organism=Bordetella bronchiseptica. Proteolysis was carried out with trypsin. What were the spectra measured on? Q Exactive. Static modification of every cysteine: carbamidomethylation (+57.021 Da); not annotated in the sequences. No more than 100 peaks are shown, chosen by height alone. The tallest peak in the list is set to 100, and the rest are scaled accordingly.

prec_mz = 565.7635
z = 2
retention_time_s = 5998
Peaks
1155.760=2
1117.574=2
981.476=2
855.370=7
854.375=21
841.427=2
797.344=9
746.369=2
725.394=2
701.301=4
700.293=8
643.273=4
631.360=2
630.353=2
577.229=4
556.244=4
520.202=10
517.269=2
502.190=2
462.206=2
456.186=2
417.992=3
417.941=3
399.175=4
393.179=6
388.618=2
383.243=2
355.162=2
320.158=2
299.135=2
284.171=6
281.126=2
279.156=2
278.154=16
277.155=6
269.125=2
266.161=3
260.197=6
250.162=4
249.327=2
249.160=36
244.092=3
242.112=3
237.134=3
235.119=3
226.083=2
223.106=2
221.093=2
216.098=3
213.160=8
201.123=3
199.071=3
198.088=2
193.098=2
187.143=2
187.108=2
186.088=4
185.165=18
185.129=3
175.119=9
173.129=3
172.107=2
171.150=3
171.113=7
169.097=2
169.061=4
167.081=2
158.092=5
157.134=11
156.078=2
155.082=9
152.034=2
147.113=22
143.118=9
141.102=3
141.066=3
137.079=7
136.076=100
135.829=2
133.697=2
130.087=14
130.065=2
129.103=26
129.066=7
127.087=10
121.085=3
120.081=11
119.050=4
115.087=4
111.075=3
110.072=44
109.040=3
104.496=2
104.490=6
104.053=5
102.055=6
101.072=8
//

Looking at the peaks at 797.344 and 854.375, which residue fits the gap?
A residue mass of 57.021, that of glycine (G), matches the observed gap of 57.031.

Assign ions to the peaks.
y1 147.113
y2 278.154
y3 393.179
y4 556.244
y5 643.273
y6 700.293
y7 797.344
y7 2+ 399.175
y8 854.375
b2 277.155
y1-H2O 129.103
y1-NH3 130.087
a2 249.160
GP-CO internal 127.087
GP internal 155.082
YG-CO internal 193.098
YG internal 221.093
PGS internal 242.112
GPGS internal 299.135
PGSYD internal 520.202
imm M 104.053
imm Y 136.076
imm Y M+1 137.079
a2 M+1 250.162
y2 M+1 279.156
y6 M+1 701.301

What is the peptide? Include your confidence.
{"LYGPGSYDMK": "almost certain"}

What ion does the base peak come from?
The annotation at m/z 136.076 is imm Y, which stands for the immonium ion of tyrosine.

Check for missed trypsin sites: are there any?
Zero missed sites.

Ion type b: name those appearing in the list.
b2.